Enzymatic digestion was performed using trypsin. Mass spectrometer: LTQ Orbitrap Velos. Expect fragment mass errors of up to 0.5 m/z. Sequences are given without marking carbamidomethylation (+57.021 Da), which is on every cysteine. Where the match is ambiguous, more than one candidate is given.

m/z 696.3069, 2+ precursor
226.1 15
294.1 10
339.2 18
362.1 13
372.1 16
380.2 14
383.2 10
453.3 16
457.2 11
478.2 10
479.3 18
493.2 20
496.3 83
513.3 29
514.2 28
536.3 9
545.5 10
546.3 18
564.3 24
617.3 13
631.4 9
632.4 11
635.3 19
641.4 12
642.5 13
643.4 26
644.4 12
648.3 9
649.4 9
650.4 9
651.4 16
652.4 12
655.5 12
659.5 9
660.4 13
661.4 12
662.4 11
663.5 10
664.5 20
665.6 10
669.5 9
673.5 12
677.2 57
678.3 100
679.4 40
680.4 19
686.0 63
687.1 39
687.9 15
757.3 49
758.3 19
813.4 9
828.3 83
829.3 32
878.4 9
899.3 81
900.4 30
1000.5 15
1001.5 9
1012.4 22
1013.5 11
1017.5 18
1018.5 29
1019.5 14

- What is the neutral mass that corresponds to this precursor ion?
  It is 1390.599 Da, since (m/z − 1.00728) × 2 gives that value.

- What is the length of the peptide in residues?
  It contains 12 residues.

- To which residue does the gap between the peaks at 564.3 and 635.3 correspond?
  Gap 71.0: alanine (A), residue mass 71.0.

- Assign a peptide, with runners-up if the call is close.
  YSELAANEGYM[+15.9949]K, high, 99%

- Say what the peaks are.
  y2 294.1
b3-H2O 362.1
b3 380.2
y3 457.2
b4 493.2
y4-H2O 496.3
y4 514.2
a5 536.3
b5-H2O 546.3
b5 564.3
b6-H2O 617.3
b6 635.3
y5 643.4
y5 isotope 644.4
y6 757.3
y6 isotope 758.3
y7 828.3
y7 isotope 829.3
b8 878.4
y8 899.3
y8 isotope 900.4
y9 1012.4
y9 isotope 1013.5

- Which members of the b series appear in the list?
  b3, b4, b5, b6 and b8.